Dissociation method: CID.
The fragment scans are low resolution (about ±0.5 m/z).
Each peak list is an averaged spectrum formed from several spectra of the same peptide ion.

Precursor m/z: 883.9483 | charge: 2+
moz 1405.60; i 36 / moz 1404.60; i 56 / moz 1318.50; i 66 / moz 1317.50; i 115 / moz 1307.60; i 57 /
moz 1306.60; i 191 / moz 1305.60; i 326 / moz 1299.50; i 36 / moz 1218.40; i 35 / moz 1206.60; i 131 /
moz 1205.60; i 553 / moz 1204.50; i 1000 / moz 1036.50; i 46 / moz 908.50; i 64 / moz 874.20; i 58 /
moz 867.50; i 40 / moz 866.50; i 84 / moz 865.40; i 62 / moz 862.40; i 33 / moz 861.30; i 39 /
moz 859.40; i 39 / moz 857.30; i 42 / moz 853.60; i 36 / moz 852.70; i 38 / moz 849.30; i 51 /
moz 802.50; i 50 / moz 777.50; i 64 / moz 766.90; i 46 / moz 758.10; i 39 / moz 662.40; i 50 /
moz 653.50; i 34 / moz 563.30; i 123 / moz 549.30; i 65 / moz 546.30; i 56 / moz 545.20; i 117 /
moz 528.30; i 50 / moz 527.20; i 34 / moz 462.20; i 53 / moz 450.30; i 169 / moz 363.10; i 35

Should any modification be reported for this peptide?
No.

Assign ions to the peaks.
y3 450.30
y4 549.30
y5 662.40
y6 777.50
y7 908.50
y8 1036.50
y10 1204.50
y11 1305.60
y11^2+ 653.50
y12 1404.60
y13^2+ 766.90
b3 363.10
b4 462.20
b5 563.30
b8 859.40
b12 1317.50
b5-H2O 545.20
y10 isotope 1205.60
y11 isotope 1306.60
b12 isotope 1318.50
y12 isotope 1405.60

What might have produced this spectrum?
FSQVTPAQMDLVFQR - 99%

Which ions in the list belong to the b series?
b3, b4, b5, b8 and b12.

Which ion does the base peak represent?
Ion: y10. m/z: 1204.50. Corresponds to the last 10 residues (PAQMDLVFQR), charge 1+.